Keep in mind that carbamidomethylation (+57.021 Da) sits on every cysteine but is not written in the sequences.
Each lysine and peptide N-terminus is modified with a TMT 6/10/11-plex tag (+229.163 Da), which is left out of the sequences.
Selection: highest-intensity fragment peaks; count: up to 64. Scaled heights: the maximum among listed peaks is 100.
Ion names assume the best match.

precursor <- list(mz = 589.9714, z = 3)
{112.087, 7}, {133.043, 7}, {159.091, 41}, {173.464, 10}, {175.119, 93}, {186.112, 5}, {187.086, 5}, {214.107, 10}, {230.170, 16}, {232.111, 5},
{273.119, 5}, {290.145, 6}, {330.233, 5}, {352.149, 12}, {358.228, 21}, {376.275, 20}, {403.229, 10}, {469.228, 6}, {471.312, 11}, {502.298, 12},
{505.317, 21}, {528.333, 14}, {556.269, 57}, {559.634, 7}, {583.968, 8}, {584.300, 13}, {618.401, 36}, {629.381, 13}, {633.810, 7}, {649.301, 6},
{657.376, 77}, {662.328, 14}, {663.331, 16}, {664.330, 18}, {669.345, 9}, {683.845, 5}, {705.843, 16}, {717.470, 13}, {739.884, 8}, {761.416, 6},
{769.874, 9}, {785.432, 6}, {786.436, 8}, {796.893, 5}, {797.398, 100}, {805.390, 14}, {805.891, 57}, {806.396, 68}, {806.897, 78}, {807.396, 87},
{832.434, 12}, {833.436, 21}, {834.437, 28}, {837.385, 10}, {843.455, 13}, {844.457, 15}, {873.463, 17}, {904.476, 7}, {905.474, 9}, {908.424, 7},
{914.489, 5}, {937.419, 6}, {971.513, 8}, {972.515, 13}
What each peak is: no ion series assigned
Assignment: no reliable match
Measured neutral mass: 1766.892 Da

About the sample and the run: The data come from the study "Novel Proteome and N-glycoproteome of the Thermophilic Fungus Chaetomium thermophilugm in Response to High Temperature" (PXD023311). Species: Thermochaetoides thermophila. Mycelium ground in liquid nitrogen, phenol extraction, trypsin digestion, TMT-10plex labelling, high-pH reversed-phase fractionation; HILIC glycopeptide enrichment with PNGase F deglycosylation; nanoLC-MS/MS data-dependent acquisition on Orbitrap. Conditions of this sample: strain: CGMCC 3.17990; material: mycelium; medium: CCM medium; time: 3 days growth; temperature: 30, 50 and 55 °C mixed in one TMT set; fraction: 9. Enzymatic digestion was performed using trypsin. Data were collected with HCD fragmentation on Q Exactive Plus.